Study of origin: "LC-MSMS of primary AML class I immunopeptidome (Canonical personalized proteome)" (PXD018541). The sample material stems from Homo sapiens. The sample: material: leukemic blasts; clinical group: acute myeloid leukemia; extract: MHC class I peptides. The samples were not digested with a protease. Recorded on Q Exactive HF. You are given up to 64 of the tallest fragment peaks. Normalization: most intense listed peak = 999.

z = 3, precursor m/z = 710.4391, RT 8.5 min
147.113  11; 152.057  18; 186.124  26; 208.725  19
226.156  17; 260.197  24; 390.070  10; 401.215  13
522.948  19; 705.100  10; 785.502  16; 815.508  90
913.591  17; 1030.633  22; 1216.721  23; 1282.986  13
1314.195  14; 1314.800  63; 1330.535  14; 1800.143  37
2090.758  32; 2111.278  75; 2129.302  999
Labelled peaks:
- y2, 260.197
- b5, 401.215
- b8, 785.502
- y7, 815.508
- b9, 913.591
- y9, 1030.633
- y10, 1216.721
- b12, 1314.800
- y15, 1800.143
- precursor, 2129.302
Leading candidate: SGGKAKKKKWSKGKVRDKL
Posterior probability: 90%
Modifications: none
Calculated monoisotopic mass: 2128.2957 Da
Error: -0.1 ppm
Matched intensity: 82%
Cleavages seen: 7 of 18
Protein match: Small ribosomal subunit protein eS25 (RPS25, P62851)
Taxon: Homo sapiens
Measured neutral mass: 2128.295 Da
Residues the ladder does not order: S1-K4, S11-K12, G13-D17, K18-L19